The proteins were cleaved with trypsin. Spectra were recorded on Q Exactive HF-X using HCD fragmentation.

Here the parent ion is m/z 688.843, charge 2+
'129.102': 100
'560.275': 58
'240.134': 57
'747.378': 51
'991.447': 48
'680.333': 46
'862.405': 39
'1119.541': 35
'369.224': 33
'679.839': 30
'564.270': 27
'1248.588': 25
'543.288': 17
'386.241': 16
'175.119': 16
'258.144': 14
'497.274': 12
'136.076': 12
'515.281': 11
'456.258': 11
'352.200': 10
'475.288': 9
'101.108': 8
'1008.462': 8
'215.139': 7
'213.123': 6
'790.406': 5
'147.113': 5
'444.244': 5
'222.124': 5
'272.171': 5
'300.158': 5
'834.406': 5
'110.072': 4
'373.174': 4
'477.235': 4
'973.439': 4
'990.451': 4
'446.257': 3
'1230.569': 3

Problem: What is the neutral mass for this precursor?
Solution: Evaluating 2 × (m/z − 1.00728) gives 1375.671 Da.

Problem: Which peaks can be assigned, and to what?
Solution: y1 (175.119), y2 (272.171), y3 (369.224), y4 (456.258), y5 (543.288), y7 (747.378), y8 (862.405), y9 (991.447), y10 (1119.541), y10^2 (560.275), y11 (1248.588), b2 (258.144), b3 (386.241), b4 (515.281), b7 (834.406), b9 (1008.462), y3-NH3 (352.200), y9-H2O (973.439), y11-H2O (1230.569), b2-H2O (240.134), b4-H2O (497.274), b9-H2O (990.451), a1 (101.108), prec-H2O^2 (679.839), prec-NH3^2 (680.333), internal-KEN(+0.98) (373.174)

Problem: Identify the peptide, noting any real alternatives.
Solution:
* KEKEN(+0.98)GFSSPPR [99%]

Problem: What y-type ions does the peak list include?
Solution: y1, y2, y3, y4, y5, y7, y8, y9, y10 and y11.

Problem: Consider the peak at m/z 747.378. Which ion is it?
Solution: The ion observed at m/z 747.378 is y7. It represents the last 7 residues (GFSSPPR), charge 1+.